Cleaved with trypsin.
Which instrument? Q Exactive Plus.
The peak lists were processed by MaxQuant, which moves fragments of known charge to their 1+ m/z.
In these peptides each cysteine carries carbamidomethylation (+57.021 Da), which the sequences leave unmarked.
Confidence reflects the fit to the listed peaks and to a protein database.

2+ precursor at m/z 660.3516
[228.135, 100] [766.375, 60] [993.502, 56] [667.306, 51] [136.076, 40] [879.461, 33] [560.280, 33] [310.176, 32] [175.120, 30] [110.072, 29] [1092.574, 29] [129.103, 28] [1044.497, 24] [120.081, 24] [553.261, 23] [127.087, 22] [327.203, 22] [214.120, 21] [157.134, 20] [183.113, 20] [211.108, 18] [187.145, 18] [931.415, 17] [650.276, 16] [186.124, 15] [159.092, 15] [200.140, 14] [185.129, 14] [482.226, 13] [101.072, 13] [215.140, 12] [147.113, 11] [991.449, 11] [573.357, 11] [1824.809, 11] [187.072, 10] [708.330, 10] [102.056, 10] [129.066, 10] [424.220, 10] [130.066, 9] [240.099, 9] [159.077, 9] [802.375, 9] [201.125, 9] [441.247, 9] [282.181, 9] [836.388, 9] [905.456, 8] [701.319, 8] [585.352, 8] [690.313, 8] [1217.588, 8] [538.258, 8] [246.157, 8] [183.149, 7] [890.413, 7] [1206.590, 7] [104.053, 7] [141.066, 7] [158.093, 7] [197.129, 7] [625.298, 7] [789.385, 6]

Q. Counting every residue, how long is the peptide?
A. 12 residues in total.

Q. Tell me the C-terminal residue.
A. Lysine (K)

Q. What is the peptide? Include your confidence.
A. LNVNLVNAGDYK, confident

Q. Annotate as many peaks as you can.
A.
- 228.135: b2
- 766.375: y7
- 993.502: y9
- 667.306: y6
- 136.076: Y immonium
- 879.461: y8
- 310.176: y2
- 1092.574: y10
- 129.103: y1-18
- 553.261: y5
- 327.203: b3
- 214.120: NV internal
- 211.108: b2-17
- 650.276: y6-17
- 186.124: NV-28 internal
- 200.140: a2
- 482.226: y4
- 101.072: AG-28 internal
- 147.113: y1
- 129.066: AG internal
- 424.220: b4-17
- 441.247: b4

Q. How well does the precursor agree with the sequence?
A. Error in ppm: +0.4 (calculated m/z 660.3513).